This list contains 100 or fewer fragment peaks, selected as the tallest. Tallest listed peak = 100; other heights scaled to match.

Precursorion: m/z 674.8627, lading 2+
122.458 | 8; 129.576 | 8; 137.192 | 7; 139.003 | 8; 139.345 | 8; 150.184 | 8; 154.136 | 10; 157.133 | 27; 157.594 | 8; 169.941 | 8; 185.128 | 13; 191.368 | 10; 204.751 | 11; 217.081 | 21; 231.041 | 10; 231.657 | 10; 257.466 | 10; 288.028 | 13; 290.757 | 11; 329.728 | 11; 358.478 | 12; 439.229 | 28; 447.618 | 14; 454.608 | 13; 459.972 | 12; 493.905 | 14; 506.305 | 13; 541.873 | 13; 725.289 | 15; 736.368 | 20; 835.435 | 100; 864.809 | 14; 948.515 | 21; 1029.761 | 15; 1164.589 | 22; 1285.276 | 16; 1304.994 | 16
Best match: AISEIVSTMIER
Probability: 0.90
Modified residues: none
Molecular formula: C57H101N15O20S
Calculated mass: 1347.7068 Da
Precursor mass error: +3.0 ppm
Matched intensity: 35%
Backbone bonds with an ion: 4 of 11
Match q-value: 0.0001
Measured neutral mass: 1347.711 Da
Matched peaks:
157.133: a2
185.128: b2
736.368: y6
835.435: y7
948.515: y8
1164.589: y10

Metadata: The sample derives from Arabidopsis thaliana. Sample details: strain: Col-0; extract: anti-YFP co-immunoprecipitate. enzyme=trypsin. Measured on Q Exactive. Charge deconvolution was applied to those fragments whose charge was readable.